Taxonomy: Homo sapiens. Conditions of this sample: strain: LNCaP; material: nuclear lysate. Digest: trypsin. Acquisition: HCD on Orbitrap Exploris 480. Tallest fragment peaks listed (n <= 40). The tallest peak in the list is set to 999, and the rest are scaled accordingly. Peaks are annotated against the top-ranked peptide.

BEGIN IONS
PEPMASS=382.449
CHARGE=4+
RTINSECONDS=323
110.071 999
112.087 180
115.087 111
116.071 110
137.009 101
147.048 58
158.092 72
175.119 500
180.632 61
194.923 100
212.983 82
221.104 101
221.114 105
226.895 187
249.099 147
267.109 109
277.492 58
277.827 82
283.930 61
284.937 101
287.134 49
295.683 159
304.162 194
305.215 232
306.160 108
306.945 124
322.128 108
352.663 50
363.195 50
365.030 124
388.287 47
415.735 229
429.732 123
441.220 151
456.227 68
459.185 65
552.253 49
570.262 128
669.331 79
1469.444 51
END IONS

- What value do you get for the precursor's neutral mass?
  The value is 1525.767 Da, the product of (m/z − 1.00728) and 4.

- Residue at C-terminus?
  That is arginine (R).

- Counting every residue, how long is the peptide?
  The peptide is 9 residues long.

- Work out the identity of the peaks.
  m/z 175.119: y1 +R
m/z 304.162: y2 +E
m/z 441.220: y3 +H
m/z 221.114: y3++
m/z 570.262: y4 +E
m/z 669.331: y5 +V
m/z 295.683: b2++ +[+304.2071]-ER
m/z 429.732: b4++ +MH
m/z 158.092: y1-NH3
m/z 287.134: y2-NH3
m/z 552.253: y4-H2O
m/z 249.099: internal-EH-H2O
m/z 267.109: internal-EH
m/z 110.071: immonium H
m/z 112.087: immonium R-NH3
m/z 305.215: intact tag

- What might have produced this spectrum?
  [+304.2071]-ERMHVEHER
Probability correct: 0.99
Also possible: nothing close

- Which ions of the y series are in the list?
  y1, y2, y3, y4 and y5.

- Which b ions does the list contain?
  b2 and b4.

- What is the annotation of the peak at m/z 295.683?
  mz=295.683; ion=b2++; description=the first 2 residues (ER), charge 2+

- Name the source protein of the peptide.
  Scaffold attachment factor B1 (SAFB, Q15424), residues 672 to 680.